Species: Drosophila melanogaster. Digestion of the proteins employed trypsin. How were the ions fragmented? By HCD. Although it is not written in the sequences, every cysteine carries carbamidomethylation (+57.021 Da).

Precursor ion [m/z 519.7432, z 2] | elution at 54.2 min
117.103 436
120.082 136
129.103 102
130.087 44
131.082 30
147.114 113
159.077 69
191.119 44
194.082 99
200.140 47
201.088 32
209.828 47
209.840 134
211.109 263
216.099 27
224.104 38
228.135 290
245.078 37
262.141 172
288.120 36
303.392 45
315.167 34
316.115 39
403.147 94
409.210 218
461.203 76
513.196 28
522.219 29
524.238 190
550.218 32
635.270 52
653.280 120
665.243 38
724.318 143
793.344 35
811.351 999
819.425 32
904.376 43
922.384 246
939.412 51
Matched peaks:
ion	m/z
y7	811.351
b2	228.135
b2-NH3	211.109
y8-NH3	922.384
y3	409.210
y4	524.238
y2	262.141
y6	724.318
imm F	120.082
y5	653.280
y1	147.114
y1-H2O	129.103
int SAED	403.147
y8-H2O²⁺	461.203
int SA	159.077
y5-H2O	635.270
y8	939.412
a2	200.140
y1-NH3	130.087
int AED	316.115
int ED	245.078
int SAE	288.120
y7-H2O	793.344
b3	315.167
int AE	201.088
int SA-CO	131.082
int QS	216.099
Top candidate: VQSAEDFDK, probability 99%
Mods: none
Formula: C44H67N11O18
Mass error: +5.1 ppm
Matched intensity: 78%
Cleavages seen: 8 of 8
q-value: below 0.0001
Taxon: Drosophila melanogaster
Order taken from the database: none